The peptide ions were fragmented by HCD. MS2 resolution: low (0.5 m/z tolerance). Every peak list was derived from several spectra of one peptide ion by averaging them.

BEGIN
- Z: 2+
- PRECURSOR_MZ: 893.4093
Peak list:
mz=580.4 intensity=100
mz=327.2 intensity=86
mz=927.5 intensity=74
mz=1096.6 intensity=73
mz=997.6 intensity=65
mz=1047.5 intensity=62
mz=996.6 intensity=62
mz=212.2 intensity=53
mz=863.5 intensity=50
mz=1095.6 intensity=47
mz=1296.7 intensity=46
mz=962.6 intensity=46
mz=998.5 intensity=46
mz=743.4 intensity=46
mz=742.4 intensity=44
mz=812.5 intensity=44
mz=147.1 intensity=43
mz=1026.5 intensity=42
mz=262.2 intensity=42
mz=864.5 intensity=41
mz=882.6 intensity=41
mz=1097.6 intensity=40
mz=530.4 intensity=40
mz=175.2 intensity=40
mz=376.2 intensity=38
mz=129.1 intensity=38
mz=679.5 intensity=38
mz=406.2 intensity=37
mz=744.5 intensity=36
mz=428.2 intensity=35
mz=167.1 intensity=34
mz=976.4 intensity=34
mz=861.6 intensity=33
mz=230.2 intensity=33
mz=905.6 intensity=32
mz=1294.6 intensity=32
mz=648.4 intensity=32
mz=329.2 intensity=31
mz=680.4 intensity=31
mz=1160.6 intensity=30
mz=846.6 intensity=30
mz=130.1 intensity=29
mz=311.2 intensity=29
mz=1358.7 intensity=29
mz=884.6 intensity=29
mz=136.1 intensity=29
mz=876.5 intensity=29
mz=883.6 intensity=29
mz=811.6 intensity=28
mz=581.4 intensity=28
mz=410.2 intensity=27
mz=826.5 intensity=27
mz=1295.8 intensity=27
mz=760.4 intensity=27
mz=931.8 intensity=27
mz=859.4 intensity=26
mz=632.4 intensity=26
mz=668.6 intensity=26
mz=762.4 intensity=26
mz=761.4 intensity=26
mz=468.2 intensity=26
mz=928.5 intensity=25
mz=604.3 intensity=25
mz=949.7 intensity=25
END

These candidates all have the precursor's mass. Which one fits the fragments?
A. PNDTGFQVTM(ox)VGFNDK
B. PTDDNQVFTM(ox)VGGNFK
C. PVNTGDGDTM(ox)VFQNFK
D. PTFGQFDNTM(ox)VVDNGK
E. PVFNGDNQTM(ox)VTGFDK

A, peptide PNDTGFQVTM(ox)VGFNDK. Match counts for b and y ions: 15 for A, 2 for B, 2 for C, 1 for D and 3 for E.

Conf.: 99%
Fragment annotation: 580.4 is y5 | 327.2 is b3 | 927.5 is y8 | 212.2 is b2 | 743.4 is b7-NH3 | 742.4 is b7-H2O | 147.1 is y1 | 1026.5 is y9 | 262.2 is y2 | 376.2 is y3 | 129.1 is y1-H2O | 679.5 is y6 | 428.2 is b4 | 1358.7 is y12 | 884.6 is parent-H2O 2+ | 581.4 is y5 iso1 | 410.2 is b4-H2O | 826.5 is y7 | 760.4 is b7 | 859.4 is b8 | 632.4 is b6 | 468.2 is b5-NH3 | 928.5 is y8 iso1 | 604.3 is a6